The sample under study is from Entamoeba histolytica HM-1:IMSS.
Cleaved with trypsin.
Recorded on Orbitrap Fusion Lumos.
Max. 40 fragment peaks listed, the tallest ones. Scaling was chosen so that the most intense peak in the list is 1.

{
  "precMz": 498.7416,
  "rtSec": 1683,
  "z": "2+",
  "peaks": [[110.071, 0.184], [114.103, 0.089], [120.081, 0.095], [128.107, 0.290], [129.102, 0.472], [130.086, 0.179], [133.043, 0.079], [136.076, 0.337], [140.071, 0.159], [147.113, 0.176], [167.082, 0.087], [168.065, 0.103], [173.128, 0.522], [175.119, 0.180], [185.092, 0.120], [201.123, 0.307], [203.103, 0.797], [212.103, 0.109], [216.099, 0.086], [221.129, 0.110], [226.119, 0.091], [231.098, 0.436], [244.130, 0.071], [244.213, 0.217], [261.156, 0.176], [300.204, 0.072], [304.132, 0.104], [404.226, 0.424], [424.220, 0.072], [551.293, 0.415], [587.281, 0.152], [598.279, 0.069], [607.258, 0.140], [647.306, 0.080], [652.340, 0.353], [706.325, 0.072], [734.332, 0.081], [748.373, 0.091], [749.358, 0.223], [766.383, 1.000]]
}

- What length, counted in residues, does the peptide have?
  9 residues.

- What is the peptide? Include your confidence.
  1) TENTFGATR 0.99

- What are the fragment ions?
  120.081: imm. F; 175.119: y1; 203.103: a2; 216.099: int(NT); 231.098: b2; 404.226: y4; 551.293: y5; 652.340: y6; 748.373: y7-H2O; 749.358: y7-NH3; 766.383: y7

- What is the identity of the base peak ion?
  The m/z 766.383 peak is y7, meaning the last 7 residues (NTFGATR), charge 1+.

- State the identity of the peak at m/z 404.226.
  The peak at m/z 404.226 is the ion y4, which here means the last 4 residues (GATR), charge 1+.